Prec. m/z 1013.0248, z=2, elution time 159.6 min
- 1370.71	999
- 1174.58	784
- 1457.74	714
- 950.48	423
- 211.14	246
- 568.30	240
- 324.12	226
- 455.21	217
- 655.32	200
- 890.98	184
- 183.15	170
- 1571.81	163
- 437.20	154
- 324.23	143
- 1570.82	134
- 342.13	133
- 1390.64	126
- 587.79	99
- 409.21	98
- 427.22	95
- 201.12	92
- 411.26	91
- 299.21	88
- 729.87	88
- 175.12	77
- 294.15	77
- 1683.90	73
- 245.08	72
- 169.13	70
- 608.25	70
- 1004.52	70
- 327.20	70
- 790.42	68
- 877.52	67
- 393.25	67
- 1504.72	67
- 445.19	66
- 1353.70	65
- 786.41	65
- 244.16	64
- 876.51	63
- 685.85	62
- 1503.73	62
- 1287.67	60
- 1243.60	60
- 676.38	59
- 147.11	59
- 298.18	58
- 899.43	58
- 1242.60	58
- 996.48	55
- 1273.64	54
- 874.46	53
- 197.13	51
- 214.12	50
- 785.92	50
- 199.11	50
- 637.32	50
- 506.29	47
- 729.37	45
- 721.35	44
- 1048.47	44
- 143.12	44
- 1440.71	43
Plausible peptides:
  EDPLLSPVPASENPFREK | very likely
Modified residues: none
Chemical formula: C90H141N23O30
Error: +6.7 ppm
Share of listed intensity explained: 71%
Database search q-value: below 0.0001
Protein match: Guanine nucleotide-binding protein G(I)/G(S)/G(O) subunit gamma-2 isoform X1 (gng2, A0AC58H0Z9)
Organism: Danio rerio
Order taken from the database: E1-D2, P9-E12, P14-E17
Marked peaks: 147.11 y1 | 169.13 int. PV-CO | 183.15 int. PL-CO | 197.13 int. PV | 201.12 int. LS | 211.14 int. PL | 245.08 b2 | 298.18 int. LSP | 324.12 b3-H2O | 324.23 int. PLL | 342.13 b3 | 411.26 int. PLLS | 427.22 a4 | 437.20 b4-H2O | 455.21 b4 | 568.30 b5 | 587.79 y10^2 | 637.32 y11^2 | 655.32 b6 | 676.38 y5 | 685.85 y12^2 | 729.37 y13^2 | 785.92 y14^2 | 790.42 y6 | 890.98 y16^2 | 1174.58 y10 | 1273.64 y11 | 1370.71 y12 | 1440.71 y13-NH3 | 1457.74 y13 | 1570.82 y14 | 1571.81 y14 M+1 | 1683.90 y15

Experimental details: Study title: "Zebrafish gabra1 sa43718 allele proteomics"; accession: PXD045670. The material is from Danio rerio. Experimental condition: material: whole brain homogenate. Peptides were generated by digestion with trypsin. These spectra were measured on Q Exactive.